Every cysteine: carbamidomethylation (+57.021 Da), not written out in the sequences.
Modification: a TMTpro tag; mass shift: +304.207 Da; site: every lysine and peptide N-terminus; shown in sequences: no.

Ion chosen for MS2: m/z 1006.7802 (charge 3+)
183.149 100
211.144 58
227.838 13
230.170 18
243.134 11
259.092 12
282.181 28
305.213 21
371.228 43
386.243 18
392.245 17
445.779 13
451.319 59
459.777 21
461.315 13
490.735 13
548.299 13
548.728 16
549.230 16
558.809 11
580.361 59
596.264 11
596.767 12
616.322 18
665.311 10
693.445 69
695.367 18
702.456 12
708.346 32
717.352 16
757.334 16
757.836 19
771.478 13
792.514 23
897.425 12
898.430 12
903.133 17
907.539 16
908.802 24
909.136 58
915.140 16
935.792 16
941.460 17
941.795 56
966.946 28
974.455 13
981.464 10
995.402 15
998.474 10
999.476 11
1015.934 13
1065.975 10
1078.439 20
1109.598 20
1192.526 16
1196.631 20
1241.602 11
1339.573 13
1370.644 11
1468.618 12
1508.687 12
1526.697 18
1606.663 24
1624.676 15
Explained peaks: y1 +K (451.319), y2 +E (580.361), y3 +L (693.445), y4 +V (792.514), y5 +D (907.539), y7 +SD (1109.598), y8 +S (1196.631), b1 +R (461.315), b3 +QL (702.456), b4-H3PO4 (771.478), b4-H3PO4 2+ (386.243), b5-H3PO4 2+ (459.777), b8-H3PO4 2+ (665.311), tag ion (305.213)
Suggested sequence: RQLS[Phospho]FS[Phospho]EDS[Phospho]DLSSDDVLEK (very likely)
Calculated mass: 3017.3206 Da; Mass error: -0.6 ppm; Cleavages seen: 9 of 18; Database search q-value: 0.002; Taxon: Homo sapiens

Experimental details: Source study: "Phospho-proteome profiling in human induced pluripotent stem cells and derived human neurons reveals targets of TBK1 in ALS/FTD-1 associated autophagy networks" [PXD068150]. The origin of the sample is Homo sapiens. Sample details: method: TMTpro 18-plex, Orbitrap HCD MS2. The enzyme used for digestion was trypsin. MS/MS fragmentation: HCD.